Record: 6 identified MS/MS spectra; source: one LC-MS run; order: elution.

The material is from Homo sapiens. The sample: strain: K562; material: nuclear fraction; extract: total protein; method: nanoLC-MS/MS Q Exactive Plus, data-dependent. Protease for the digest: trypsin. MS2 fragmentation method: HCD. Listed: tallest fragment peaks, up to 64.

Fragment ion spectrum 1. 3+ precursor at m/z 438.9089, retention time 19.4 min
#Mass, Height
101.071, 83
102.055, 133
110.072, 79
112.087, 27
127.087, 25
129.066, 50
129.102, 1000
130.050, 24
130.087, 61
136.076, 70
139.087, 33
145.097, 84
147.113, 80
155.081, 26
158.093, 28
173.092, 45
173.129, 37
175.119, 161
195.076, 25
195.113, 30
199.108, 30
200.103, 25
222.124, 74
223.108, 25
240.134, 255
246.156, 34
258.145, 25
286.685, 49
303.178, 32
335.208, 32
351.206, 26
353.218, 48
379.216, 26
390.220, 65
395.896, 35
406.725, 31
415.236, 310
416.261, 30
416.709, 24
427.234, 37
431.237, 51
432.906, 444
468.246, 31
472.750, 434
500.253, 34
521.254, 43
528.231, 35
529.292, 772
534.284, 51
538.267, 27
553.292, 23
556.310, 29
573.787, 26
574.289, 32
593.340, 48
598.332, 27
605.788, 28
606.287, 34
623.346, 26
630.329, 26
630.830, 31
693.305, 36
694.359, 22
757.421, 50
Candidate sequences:
* EKIDQERLQR | high
Precursor mass error: -0.2 ppm
Assignments:
m/z 101.071: immonium Q
m/z 102.055: a(1)
m/z 112.087: immonium R-NH3
m/z 158.093: y(1)-NH3
m/z 175.119: y(1)
m/z 240.134: b(2)-H2O
m/z 258.145: b(2)
m/z 286.685: y(4)++
m/z 303.178: y(2)
m/z 351.206: y(5)++
m/z 353.218: b(3)-H2O
m/z 395.896: y(9)+++
m/z 406.725: y(6)-NH3++
m/z 415.236: y(6)++
m/z 416.261: y(3)
m/z 432.906: p-H2O+++
m/z 468.246: b(4)-H2O
m/z 472.750: y(7)++
m/z 529.292: y(8)++
m/z 593.340: y(9)++

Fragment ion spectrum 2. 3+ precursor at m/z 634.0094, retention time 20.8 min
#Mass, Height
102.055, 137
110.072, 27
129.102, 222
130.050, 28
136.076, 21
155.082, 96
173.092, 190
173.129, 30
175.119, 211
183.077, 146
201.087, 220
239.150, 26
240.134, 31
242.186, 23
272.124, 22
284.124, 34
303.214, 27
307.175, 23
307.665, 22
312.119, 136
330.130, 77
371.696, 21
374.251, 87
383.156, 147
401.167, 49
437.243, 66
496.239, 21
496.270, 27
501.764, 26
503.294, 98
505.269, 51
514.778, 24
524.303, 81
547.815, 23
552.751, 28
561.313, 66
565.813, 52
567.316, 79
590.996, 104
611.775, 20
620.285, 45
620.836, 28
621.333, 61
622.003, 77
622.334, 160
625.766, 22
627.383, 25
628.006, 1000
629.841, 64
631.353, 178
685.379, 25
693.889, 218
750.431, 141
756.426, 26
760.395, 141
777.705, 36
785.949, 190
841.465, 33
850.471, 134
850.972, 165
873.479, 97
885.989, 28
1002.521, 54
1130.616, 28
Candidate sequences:
* EAEALKQKELEQEAKR | high
Precursor mass error: +0.1 ppm
Assignments:
m/z 102.055: a(1)
m/z 173.092: a(2)
m/z 175.119: y(1)
m/z 183.077: b(2)-H2O
m/z 201.087: b(2)
m/z 242.186: int LK
m/z 272.124: int AEA
m/z 303.214: y(2)
m/z 307.175: y(5)-H2O++
m/z 307.665: y(5)-NH3++
m/z 312.119: b(3)-H2O
m/z 330.130: b(3)
m/z 371.696: y(6)-H2O++
m/z 374.251: y(3)
m/z 383.156: b(4)-H2O
m/z 401.167: b(4)
m/z 437.243: y(7)++
m/z 496.239: b(5)-H2O
m/z 501.764: y(8)++
m/z 503.294: y(4)
m/z 505.269: b(9)-H2O++
m/z 524.303: y(13)+++
m/z 565.813: y(9)++
m/z 567.316: y(14)+++
m/z 590.996: y(15)+++
m/z 620.836: y(10)-H2O++
m/z 621.333: y(10)-NH3++
m/z 628.006: p-H2O+++
m/z 629.841: y(10)++
m/z 631.353: y(5)
m/z 685.379: y(11)-NH3++
m/z 693.889: y(11)++
m/z 750.431: y(12)++
m/z 760.395: y(6)
m/z 785.949: y(13)++
m/z 841.465: y(14)-H2O++
m/z 850.471: y(14)++
m/z 850.972: y(14)++ iso1
m/z 873.479: y(7)
m/z 885.989: y(15)++
m/z 1002.521: y(8)
m/z 1130.616: y(9)

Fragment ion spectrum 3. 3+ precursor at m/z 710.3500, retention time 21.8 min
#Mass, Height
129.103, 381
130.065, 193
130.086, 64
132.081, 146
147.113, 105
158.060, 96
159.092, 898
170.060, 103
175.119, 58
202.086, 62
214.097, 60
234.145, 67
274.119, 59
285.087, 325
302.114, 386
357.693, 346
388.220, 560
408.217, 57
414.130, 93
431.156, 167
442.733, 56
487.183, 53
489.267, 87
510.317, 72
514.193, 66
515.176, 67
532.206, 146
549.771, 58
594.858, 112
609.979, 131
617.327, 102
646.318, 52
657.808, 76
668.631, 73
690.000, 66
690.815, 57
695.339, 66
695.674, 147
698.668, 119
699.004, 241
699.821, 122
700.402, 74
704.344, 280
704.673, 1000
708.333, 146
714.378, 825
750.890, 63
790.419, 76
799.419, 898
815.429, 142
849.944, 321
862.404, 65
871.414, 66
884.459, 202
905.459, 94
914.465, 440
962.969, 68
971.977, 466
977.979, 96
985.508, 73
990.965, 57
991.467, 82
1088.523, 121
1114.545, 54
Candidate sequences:
* WDETPGRAKGSETPGATPGSK | high
Precursor mass error: +4.5 ppm
Assignments:
m/z 129.103: y(1)-H2O
m/z 130.086: y(1)-NH3
m/z 147.113: y(1)
m/z 159.092: immonium W
m/z 234.145: y(2)
m/z 274.119: a(2)
m/z 302.114: b(2)
m/z 357.693: y(8)++
m/z 388.220: y(4)
m/z 408.217: y(9)++
m/z 431.156: b(3)
m/z 489.267: y(5)
m/z 510.317: int PGRAK
m/z 514.193: b(4)-H2O
m/z 532.206: b(4)
m/z 549.771: b(10)++
m/z 609.979: y(19)+++
m/z 617.327: y(7)
m/z 657.808: b(12)++
m/z 699.821: b(13)-NH3++
m/z 704.344: p-H2O+++
m/z 704.673: p-NH3+++
m/z 708.333: b(13)++
m/z 714.378: y(8)
m/z 750.890: y(16)++
m/z 790.419: y(17)-H2O++
m/z 799.419: y(17)++
m/z 815.429: y(9)
m/z 849.944: y(18)++
m/z 862.404: b(17)-H2O++
m/z 871.414: b(17)++
m/z 905.459: y(19)-H2O++
m/z 914.465: y(19)++
m/z 962.969: y(20)-H2O++
m/z 971.977: y(20)++
m/z 1088.523: y(12)

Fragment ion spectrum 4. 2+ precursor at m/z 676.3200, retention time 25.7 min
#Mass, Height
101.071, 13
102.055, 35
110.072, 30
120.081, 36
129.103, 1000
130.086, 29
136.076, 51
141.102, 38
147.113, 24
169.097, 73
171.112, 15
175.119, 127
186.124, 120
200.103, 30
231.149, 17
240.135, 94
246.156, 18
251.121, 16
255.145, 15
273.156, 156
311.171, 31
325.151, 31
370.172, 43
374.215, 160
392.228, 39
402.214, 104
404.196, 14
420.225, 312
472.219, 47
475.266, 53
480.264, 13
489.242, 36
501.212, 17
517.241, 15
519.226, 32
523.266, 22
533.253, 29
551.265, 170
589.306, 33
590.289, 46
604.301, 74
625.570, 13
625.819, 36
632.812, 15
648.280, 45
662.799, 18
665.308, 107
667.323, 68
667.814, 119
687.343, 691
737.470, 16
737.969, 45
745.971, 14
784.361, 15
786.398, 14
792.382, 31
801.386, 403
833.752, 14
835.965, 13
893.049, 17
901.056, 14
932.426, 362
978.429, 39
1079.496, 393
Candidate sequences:
* SGKFMNPTDQAR | fairly high
Precursor mass error: -7.1 ppm
Assignments:
m/z 101.071: immonium Q
m/z 120.081: immonium F
m/z 175.119: y(1)
m/z 186.124: int GK
m/z 200.103: int QA
m/z 246.156: y(2)
m/z 255.145: b(3)-H2O
m/z 273.156: b(3)
m/z 374.215: y(3)
m/z 392.228: a(4)
m/z 402.214: b(4)-H2O
m/z 420.225: b(4)
m/z 472.219: y(4)-NH3
m/z 489.242: y(4)
m/z 533.253: b(5)-H2O
m/z 551.265: b(5)
m/z 590.289: y(5)
m/z 604.301: y(10)++
m/z 632.812: y(11)++
m/z 648.280: b(6)-NH3
m/z 665.308: b(6)
m/z 667.323: p-H2O++
m/z 667.814: p-NH3++
m/z 687.343: y(6)
m/z 784.361: y(7)-NH3
m/z 801.386: y(7)
m/z 932.426: y(8)
m/z 978.429: b(9)
m/z 1079.496: y(9)

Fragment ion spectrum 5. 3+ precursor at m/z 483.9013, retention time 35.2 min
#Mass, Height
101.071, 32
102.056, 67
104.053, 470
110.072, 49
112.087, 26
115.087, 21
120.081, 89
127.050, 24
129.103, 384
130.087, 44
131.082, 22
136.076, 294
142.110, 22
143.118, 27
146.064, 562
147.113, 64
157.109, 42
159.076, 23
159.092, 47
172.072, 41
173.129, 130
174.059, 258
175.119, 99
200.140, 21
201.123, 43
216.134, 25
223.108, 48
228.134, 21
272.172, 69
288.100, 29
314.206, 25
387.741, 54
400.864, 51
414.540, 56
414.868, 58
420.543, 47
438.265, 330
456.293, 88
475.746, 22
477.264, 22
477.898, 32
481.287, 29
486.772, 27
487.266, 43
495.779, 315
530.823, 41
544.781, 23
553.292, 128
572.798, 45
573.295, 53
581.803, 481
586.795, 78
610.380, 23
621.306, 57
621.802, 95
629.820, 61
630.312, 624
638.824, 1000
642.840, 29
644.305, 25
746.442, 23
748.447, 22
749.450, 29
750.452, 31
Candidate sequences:
* (+42.01)-MNGDDTFAKRPR | high
Precursor mass error: -0.7 ppm
Assignments:
m/z 104.053: immonium M
m/z 112.087: immonium R-NH3
m/z 120.081: immonium F
m/z 146.064: a(1)
m/z 157.109: y(1)-H2O
m/z 172.072: int NG
m/z 174.059: b(1)
m/z 175.119: y(1)
m/z 200.140: int AK
m/z 272.172: y(2)
m/z 288.100: b(2)
m/z 314.206: y(5)++
m/z 387.741: y(6)++
m/z 438.265: y(7)++
m/z 477.898: p-H2O+++
m/z 486.772: y(8)-H2O++
m/z 487.266: y(8)-NH3++
m/z 495.779: y(8)++
m/z 544.781: y(9)-NH3++
m/z 553.292: y(9)++
m/z 572.798: y(10)-H2O++
m/z 573.295: y(10)-NH3++
m/z 581.803: y(10)++
m/z 610.380: y(5)-NH3
m/z 629.820: y(11)-H2O++
m/z 630.312: y(11)-NH3++
m/z 638.824: y(11)++

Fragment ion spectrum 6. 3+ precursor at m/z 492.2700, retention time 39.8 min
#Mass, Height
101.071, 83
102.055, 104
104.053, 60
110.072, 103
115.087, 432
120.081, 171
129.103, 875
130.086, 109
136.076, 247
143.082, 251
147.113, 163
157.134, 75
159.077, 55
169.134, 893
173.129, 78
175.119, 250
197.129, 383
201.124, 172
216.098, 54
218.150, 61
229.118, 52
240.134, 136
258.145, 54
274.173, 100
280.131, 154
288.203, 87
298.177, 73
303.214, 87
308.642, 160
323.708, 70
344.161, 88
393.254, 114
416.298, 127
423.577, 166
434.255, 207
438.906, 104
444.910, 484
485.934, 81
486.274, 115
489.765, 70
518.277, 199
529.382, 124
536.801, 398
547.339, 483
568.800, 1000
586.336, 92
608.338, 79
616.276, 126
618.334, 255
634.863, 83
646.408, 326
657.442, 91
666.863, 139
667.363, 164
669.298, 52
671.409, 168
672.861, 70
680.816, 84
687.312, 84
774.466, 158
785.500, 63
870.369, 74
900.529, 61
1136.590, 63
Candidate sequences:
* AAPVTGGM(+15.99)GAVLMRK | fairly high
Precursor mass error: +5.8 ppm
Assignments:
m/z 104.053: immonium M
m/z 115.087: a(2)
m/z 129.103: y(1)-H2O
m/z 130.086: y(1)-NH3
m/z 143.082: b(2)
m/z 147.113: y(1)
m/z 216.098: int TGG
m/z 240.134: b(3)
m/z 258.145: int VTG
m/z 274.173: y(4)++
m/z 298.177: int PVT
m/z 303.214: y(2)
m/z 323.708: y(5)++
m/z 434.255: y(3)
m/z 444.910: y(13)+++
m/z 486.274: y(10)-CH4SO++
m/z 489.765: y(9)++
m/z 518.277: y(10)++
m/z 536.801: y(11)-CH4SO++
m/z 547.339: y(4)
m/z 568.800: y(11)++
m/z 586.336: y(12)-CH4SO++
m/z 618.334: y(12)++
m/z 634.863: y(13)-CH4SO++
m/z 646.408: y(5)
m/z 666.863: y(13)++
m/z 667.363: y(13)++ iso1
m/z 774.466: y(7)
m/z 1136.590: y(11)